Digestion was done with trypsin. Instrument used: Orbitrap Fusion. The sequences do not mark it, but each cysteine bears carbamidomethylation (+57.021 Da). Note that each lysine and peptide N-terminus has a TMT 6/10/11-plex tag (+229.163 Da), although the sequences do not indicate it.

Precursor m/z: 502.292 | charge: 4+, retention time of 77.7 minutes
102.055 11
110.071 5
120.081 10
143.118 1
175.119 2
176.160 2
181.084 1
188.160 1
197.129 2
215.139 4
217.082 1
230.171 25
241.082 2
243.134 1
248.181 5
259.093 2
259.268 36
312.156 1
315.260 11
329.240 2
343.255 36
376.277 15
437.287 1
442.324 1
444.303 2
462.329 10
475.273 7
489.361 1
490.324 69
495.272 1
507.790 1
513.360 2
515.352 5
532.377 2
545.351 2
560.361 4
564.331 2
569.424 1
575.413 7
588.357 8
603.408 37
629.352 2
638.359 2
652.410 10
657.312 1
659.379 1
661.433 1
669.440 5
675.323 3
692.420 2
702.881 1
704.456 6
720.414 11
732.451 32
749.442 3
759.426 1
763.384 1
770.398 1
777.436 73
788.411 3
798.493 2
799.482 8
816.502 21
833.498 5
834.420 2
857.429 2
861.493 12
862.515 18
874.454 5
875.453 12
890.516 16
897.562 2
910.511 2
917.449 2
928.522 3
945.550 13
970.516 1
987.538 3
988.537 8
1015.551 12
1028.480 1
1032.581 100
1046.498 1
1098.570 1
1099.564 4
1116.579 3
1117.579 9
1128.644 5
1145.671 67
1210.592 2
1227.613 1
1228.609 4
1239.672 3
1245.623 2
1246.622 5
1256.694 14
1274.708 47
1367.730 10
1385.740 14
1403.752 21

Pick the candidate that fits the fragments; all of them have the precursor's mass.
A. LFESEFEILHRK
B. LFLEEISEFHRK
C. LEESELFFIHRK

(B)
Compare the matched b and y ions: 5 for A, 14 for B and 4 for C.

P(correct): 0.99
Peak annotations:
y1 376.277
y2 532.377
y3 669.440
y4 816.502
y5 945.550
y6 1032.581
y7 1145.671
y8 1274.708
y9 1403.752
b1 343.255
b2 490.324
b3 603.408
b4 732.451
b5 861.493
y2-NH3 515.352
y3-NH3 652.410
y4-H2O 798.493
y4-NH3 799.482
y5-NH3 928.522
y6-NH3 1015.551
y6-H2O++ 507.790
y7-NH3 1128.644
y7-H2O++ 564.331
y8-H2O 1256.694
y9-H2O 1385.740
a1 315.260
a2 462.329
a3 575.413
a4 704.456
a5 833.498
int LE-CO 215.139
int SE 217.082
int EE-H2O 241.082
int LE 243.134
int EE 259.093
immonium E 102.055
immonium H 110.071
immonium F 120.081
tag ion 230.171